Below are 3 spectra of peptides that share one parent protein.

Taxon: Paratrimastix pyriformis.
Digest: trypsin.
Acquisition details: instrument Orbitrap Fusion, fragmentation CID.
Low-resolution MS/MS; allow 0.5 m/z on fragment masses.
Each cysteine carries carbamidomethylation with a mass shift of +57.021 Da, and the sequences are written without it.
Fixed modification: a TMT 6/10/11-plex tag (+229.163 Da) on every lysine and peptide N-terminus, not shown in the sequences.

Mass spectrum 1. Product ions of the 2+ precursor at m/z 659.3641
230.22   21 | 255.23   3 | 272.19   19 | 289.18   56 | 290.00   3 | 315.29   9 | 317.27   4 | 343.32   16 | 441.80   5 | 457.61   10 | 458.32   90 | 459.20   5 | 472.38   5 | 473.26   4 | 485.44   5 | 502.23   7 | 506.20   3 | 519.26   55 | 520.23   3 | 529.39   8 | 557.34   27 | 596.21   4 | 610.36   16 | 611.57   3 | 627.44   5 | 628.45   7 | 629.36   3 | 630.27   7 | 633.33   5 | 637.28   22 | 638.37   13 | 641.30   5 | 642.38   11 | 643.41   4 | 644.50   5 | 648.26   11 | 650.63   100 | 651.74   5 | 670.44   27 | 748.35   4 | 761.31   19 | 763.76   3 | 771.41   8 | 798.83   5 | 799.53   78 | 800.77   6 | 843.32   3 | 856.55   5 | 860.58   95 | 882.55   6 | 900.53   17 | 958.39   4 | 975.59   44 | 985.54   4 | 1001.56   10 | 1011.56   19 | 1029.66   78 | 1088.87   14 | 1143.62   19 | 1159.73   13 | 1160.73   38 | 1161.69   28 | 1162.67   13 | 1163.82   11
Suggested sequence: IDVLETENR
Certainty: 99%
Peak assignments:
- 272.19: y2-NH3
- 289.18: y2
- 315.29: a1
- 343.32: b1
- 458.32: b2
- 459.20: b2 iso1
- 502.23: y4-NH3
- 519.26: y4
- 520.23: y4 iso1
- 529.39: a3
- 557.34: b3
- 630.27: y5-H2O
- 648.26: y5
- 650.63: parent-H2O^2
- 670.44: b4
- 761.31: y6
- 799.53: b5
- 860.58: y7
- 882.55: b6-H2O
- 900.53: b6
- 958.39: y8-NH3
- 975.59: y8
- 1001.56: a7
- 1011.56: b7-H2O
- 1029.66: b7
- 1143.62: b8

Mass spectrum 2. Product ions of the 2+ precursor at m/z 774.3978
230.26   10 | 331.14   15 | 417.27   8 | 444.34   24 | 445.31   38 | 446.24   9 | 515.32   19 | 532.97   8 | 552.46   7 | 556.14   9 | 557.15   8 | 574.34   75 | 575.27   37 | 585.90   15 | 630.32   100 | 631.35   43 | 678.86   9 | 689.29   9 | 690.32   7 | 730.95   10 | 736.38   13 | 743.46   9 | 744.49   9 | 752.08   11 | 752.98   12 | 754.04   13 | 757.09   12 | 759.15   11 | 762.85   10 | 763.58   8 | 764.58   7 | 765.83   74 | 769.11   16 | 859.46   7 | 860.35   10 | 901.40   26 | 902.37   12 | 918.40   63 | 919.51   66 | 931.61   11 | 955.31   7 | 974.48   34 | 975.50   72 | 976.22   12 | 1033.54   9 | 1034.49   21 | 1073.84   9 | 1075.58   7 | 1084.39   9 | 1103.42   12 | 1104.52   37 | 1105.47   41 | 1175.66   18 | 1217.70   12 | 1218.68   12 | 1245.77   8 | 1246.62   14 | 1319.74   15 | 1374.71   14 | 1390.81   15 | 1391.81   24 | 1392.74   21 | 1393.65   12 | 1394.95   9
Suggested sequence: TLADQTDEAAQR
Certainty: 99%
Peak assignments:
- 331.14: b1
- 444.34: b2
- 445.31: y4
- 446.24: y4 iso1
- 515.32: b3
- 574.34: y5
- 575.27: y5 iso1
- 630.32: b4
- 631.35: b4 iso1
- 689.29: y6
- 765.83: parent-H2O^2
- 859.46: b6
- 901.40: y8-NH3
- 902.37: y8-NH3 iso1
- 918.40: y8
- 974.48: b7
- 1033.54: y9
- 1075.58: a8
- 1103.42: b8
- 1104.52: y10
- 1245.77: b10

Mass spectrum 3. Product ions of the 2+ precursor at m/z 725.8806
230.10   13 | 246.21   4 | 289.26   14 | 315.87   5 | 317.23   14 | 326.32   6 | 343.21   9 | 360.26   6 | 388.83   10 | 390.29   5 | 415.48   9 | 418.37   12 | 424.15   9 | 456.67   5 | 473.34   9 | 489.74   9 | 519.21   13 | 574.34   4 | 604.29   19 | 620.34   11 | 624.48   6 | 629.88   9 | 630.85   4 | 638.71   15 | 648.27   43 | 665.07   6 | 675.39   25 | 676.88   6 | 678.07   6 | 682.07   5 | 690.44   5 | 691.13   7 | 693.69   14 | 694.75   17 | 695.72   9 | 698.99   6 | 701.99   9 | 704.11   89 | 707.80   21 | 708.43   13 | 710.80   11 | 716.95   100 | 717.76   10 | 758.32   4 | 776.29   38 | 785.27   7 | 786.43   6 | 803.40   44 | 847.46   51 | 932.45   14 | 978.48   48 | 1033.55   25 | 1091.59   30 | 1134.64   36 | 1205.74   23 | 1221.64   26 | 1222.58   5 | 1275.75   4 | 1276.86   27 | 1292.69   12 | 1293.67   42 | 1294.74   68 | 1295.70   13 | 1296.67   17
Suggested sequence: STTEQAMLNAR
Certainty: 99%
Peak assignments:
- 246.21: y2
- 289.26: a1
- 317.23: b1
- 343.21: y3-NH3
- 360.26: y3
- 390.29: a2
- 418.37: b2
- 473.34: y4
- 519.21: b3
- 604.29: y5
- 620.34: a4
- 648.27: b4
- 675.39: y6
- 716.95: parent-H2O^2
- 758.32: b5-H2O
- 776.29: b5
- 803.40: y7
- 847.46: b6
- 932.45: y8
- 978.48: b7
- 1033.55: y9
- 1091.59: b8
- 1134.64: y10
- 1205.74: b9

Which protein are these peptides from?
Uncharacterized protein (PAPYR_5296, A0ABQ8UHS0).